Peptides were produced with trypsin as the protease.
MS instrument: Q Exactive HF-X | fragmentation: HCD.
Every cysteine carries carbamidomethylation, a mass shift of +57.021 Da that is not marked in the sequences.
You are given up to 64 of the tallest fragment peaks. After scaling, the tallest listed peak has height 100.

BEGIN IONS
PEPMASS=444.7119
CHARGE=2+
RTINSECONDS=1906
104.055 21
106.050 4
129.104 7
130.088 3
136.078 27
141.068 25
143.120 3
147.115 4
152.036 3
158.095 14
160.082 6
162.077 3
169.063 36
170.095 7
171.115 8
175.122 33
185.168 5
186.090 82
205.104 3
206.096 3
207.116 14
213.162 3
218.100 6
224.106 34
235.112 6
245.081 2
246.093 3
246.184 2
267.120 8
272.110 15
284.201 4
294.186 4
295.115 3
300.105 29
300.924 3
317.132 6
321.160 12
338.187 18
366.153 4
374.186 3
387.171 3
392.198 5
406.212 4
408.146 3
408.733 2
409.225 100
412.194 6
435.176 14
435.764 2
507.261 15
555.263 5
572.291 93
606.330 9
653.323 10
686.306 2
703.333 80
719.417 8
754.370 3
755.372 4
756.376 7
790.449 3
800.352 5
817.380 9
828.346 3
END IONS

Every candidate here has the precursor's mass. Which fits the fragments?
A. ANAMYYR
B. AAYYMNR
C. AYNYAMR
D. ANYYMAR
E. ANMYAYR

Pick E, ANMYAYR. The counts of b and y ions that match are 5 for A, 2 for B, 3 for C, 4 for D and 8 for E.

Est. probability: 0.99
Ions assigned: 175.122 -> y1, 338.187 -> y2, 409.225 -> y3, 572.291 -> y4, 703.333 -> y5, 817.380 -> y6, 186.090 -> b2, 317.132 -> b3, 321.160 -> y2-17, 392.198 -> y3-17, 555.263 -> y4-17, 686.306 -> y5-17, 800.352 -> y6-17, 169.063 -> b2-17, 300.105 -> b3-17, 158.095 -> a2, 207.116 -> int. YA-28, 218.100 -> int. NM-28, 235.112 -> int. YA, 246.093 -> int. NM, 267.120 -> int. MY-28, 295.115 -> int. MY, 366.153 -> int. MYA, 104.055 -> immonium M, 136.078 -> immonium Y